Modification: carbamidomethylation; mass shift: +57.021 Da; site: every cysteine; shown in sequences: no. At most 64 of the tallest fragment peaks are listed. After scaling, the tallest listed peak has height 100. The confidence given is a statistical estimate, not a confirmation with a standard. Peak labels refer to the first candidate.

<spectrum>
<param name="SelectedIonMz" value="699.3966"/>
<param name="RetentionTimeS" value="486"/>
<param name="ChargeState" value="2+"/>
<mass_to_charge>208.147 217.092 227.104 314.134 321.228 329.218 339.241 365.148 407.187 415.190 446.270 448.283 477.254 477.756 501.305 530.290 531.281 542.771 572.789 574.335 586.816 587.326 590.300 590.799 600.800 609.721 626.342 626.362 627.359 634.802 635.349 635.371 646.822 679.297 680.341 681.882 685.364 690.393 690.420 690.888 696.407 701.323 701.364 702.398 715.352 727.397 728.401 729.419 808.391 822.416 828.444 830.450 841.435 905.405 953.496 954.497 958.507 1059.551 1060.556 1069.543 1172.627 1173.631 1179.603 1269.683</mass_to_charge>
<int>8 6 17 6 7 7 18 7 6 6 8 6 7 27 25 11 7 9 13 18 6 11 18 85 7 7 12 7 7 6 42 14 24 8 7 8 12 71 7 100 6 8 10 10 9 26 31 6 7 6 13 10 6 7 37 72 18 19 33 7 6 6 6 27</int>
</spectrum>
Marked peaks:
m/z 446.270: y(4)+
m/z 574.335: y(5)+
m/z 702.398: y(6)+
m/z 830.450: y(7)+
m/z 958.507: y(8)+
m/z 1059.551: y(9)+
m/z 530.290: y(9)++
m/z 1172.627: y(10)+
m/z 586.816: y(10)++
m/z 1269.683: y(11)+
m/z 635.349: y(11)++
m/z 339.241: b(3)+
m/z 696.407: b(6)+
m/z 685.364: y(6)-NH3+
m/z 626.342: y(11)-H2O++
m/z 208.147: b(2)-H2O+
m/z 321.228: b(3)-H2O+
m/z 690.393: p-H2O++
m/z 690.888: p-NH3++
m/z 1173.631: y(10)+ M+1
Match: KPLTQQQQTGIR, probability 99%
Theoretical neutral mass: 1396.7787 Da; Intensity explained: 39%; Cleavages seen: 8 of 11; Observed mass: 1396.779 Da

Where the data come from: The analysed material came from Adineta vaga. Bdelloid rotifer Adineta vaga was exposed to X-ray radiation and its soluble proteome was compared with non-irradiated animals at several times after irradiation. The aim was to find proteins induced by ionizing radiation, such as a horizontally acquired DNA ligase. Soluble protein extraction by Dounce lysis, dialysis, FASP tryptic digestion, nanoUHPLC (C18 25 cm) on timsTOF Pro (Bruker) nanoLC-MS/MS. Conditions of this sample: material: whole animal soluble protein extract. The digesting enzyme was trypsin. Instrument for these spectra: timsTOF Pro.